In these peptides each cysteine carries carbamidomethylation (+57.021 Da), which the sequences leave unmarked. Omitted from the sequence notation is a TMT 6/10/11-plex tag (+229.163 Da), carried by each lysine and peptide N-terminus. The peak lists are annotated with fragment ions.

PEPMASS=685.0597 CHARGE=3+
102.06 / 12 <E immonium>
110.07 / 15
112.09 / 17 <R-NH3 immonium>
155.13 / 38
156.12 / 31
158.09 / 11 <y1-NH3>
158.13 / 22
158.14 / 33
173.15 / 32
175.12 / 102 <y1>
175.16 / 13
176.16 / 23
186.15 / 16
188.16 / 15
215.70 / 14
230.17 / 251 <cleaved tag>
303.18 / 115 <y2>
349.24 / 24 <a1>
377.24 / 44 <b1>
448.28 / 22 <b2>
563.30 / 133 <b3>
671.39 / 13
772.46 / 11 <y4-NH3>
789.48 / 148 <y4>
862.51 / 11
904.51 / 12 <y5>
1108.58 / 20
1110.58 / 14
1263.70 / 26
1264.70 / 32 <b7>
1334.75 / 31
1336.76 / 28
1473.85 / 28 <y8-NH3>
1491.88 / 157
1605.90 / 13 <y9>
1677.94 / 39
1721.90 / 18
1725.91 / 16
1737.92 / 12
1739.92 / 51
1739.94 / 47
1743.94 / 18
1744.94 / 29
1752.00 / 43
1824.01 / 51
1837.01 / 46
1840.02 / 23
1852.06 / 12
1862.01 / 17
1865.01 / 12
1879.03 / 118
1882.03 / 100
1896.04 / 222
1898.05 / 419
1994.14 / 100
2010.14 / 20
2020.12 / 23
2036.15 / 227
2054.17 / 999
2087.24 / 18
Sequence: FADTQKDKEQR
Probability: 99%
Modified residues: only the fixed ones | Chemical formula: C81[13C]12H152N21[15N]3O27 | Share of listed intensity explained: 23% | Bonds covered: 7 of 10 | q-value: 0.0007 | Source protein: CUGBP Elav-like family member 2 (CELF2, O95319) | Protein's organism: Homo sapiens | Measured neutral mass: 2052.157 Da | Stretches of unproven order: T4-K6, K8-E9

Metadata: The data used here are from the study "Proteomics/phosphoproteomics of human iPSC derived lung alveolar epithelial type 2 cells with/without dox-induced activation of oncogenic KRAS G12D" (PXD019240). The sample was sourced from Homo sapiens. Digestion: trypsin. MS instrument: Q Exactive HF-X. Note that fragments of known charge are reported as if singly charged.